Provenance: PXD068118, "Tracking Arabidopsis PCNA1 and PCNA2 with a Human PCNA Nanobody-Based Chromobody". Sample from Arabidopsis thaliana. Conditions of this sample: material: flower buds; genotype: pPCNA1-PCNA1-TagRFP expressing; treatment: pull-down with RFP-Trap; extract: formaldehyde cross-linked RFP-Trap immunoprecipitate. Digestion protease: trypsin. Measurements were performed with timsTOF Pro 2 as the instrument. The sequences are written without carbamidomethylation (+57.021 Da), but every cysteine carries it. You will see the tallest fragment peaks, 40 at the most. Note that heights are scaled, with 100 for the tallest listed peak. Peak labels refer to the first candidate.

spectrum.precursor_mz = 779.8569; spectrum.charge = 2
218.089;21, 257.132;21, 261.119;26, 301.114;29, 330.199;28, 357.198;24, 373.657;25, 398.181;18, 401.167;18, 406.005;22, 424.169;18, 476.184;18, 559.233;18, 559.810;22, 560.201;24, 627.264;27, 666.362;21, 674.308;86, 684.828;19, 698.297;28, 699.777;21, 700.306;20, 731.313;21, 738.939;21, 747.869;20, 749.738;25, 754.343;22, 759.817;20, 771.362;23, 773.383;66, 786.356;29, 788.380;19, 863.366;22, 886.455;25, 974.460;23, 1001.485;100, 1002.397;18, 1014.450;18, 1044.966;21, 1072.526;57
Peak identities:
- y(6), 674.308
- y(7) +V, 773.383
- y(8) +L, 886.455
- y(9) +D, 1001.485
- y(10) +A, 1072.526
- b(3) +GDQ, 301.114
- b(9), 1014.450
- y(12)-H2O 2+, 684.828
Possible peptides:
#1 GDQWADLVEDTPGR (confident)
Mods: none | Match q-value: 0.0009 | Observed mass: 1557.699 Da | Cleavage: one end was not made by the enzyme